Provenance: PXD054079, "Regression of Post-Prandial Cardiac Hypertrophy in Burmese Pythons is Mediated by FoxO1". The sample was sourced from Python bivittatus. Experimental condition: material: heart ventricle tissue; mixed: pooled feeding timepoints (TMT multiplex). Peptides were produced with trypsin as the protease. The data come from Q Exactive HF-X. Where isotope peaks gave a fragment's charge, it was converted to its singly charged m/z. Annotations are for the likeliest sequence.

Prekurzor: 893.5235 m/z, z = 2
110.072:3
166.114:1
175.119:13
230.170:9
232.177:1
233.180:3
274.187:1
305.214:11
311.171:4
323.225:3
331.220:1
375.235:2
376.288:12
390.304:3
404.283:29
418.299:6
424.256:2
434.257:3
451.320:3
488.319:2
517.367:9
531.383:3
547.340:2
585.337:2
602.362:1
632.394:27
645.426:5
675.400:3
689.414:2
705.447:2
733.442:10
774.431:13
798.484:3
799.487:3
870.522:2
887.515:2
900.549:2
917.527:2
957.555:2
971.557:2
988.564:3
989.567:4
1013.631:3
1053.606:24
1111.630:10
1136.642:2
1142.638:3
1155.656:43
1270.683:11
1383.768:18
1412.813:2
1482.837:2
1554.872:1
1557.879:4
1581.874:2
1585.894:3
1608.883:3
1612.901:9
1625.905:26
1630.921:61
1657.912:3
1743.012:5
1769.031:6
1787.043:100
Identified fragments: 175.119 is y_1, 274.187 is y_2, 375.235 is y_3, 488.319 is y_4, 602.362 is y_5, 798.484 is y_7, 1053.606 is y_10, 404.283 is b_1, 517.367 is b_2, 632.394 is b_3, 733.442 is b_4, 917.527 is b_6, 988.564 is b_7, 585.337 is y_5-17, 1136.642 is y_11-18, 376.288 is a_1, 705.447 is a_4, 311.171 is int. PVN, 424.256 is int. PVNL, 305.214 is intact tag
Interpretation: [TMTpro]-VLDTPSAPVNLTVR
Reliability: secure, 99%
Chemical formula: C73[13C]7H137N19[15N]2O24
Precursor mass error: +0.2 ppm
Share of listed intensity explained: 29%
Backbone bonds with an ion: 11 of 13
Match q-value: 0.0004
Protein: Titin (TTN, A0A9F5I8Y1)
Location: 24488-24501
Order not fixed by the main ion series: P5-S6, P8-V9